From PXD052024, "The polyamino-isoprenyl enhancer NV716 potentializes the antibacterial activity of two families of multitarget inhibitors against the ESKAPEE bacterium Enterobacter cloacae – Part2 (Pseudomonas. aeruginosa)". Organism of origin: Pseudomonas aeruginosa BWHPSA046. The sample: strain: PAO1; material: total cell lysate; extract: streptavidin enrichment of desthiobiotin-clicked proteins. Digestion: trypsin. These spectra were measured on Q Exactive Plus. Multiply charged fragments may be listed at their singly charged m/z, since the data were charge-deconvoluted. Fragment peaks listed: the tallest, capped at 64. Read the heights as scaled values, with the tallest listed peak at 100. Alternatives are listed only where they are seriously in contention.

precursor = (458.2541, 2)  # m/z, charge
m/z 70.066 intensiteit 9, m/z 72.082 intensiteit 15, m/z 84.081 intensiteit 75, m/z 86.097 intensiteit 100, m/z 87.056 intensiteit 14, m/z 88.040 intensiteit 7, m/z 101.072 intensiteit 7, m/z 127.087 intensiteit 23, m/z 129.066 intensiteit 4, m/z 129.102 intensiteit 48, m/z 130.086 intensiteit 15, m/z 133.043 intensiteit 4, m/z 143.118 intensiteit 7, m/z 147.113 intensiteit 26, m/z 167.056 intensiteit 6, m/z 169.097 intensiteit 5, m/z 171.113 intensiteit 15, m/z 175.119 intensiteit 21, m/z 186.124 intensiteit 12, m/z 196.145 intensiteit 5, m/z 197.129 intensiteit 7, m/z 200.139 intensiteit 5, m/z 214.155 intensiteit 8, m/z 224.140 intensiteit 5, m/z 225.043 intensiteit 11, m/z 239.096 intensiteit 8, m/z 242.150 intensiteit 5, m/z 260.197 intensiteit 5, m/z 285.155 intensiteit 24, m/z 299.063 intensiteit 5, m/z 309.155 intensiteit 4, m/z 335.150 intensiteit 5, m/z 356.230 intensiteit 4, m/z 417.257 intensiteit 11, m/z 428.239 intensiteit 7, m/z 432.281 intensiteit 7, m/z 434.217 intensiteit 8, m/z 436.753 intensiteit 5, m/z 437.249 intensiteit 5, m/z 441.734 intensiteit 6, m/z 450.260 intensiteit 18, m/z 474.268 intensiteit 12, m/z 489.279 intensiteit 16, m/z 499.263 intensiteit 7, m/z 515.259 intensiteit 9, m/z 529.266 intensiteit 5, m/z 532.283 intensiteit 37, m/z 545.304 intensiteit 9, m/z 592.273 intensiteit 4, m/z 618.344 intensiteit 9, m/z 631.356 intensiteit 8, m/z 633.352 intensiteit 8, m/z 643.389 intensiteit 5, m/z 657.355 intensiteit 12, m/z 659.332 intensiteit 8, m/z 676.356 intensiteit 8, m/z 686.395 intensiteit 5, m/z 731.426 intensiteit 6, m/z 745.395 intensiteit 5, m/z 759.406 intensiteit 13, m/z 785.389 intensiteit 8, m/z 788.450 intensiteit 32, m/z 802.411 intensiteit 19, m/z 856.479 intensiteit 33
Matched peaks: 72.082 is Imm-V, 86.097 is Imm-L/I, 87.056 is Imm-N, 88.040 is Imm-D, 143.118 is a2, 171.113 is b2, 175.119 is y1, 285.155 is b3, 417.257 is y3, 515.259 is y4-NH3, 532.283 is y4, 631.356 is y5, 745.395 is y6, 785.389 is y7-NH3, 802.411 is y7
Leading candidate: LGNVDAK(carb)R (prob. 90%)
Modified residues: carbamylation on K7; Molecular formula: C37H66N14O13; Theoretical neutral mass: 914.4934 Da; Mass error: +0.3 ppm; Backbone bonds with an ion: 6 of 7; Observed mass: 914.494 Da